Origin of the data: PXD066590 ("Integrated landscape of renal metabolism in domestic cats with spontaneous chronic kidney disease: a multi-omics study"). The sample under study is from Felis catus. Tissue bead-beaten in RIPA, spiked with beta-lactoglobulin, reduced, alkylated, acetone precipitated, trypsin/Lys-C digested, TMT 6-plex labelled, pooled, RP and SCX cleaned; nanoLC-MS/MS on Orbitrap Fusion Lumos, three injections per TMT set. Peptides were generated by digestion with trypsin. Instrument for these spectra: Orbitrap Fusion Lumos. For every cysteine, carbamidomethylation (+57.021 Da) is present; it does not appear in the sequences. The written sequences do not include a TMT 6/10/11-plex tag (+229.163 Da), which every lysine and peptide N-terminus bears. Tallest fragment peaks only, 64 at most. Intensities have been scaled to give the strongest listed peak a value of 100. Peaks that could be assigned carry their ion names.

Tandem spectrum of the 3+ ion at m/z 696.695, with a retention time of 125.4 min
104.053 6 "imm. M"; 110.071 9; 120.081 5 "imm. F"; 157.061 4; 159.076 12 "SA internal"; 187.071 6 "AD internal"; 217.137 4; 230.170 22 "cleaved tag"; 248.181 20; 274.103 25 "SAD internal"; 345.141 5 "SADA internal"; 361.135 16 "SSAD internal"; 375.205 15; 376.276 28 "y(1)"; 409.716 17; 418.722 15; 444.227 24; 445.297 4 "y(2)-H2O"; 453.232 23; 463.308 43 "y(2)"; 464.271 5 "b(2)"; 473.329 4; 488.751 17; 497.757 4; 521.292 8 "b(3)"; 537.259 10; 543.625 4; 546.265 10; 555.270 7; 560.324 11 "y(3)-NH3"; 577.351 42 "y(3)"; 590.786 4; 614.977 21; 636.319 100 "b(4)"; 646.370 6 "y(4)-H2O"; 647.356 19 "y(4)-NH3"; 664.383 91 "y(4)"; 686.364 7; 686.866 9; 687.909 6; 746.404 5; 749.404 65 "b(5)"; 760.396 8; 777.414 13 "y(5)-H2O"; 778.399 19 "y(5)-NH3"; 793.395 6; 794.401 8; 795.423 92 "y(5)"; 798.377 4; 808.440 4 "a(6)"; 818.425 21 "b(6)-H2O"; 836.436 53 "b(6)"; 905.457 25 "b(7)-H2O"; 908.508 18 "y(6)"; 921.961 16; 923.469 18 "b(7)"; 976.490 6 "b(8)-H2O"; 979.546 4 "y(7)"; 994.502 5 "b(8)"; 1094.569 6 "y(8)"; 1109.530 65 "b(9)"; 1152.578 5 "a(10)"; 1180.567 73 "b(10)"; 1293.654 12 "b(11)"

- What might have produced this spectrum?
  SFGDLSSADAIMSNSK
ID confidence: very high, 99%

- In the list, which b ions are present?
  b2, b3, b4, b5, b6, b7, b8, b9, b10 and b11.

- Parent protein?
  Globin A1 (GLNA1, M3WVZ4), residues 45 to 60.

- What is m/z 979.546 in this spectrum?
  m/z: 979.546 | Ion: y(7) | Description: the last 7 residues (AIMSNSK), charge 1+

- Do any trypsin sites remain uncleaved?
  No missed cleavages.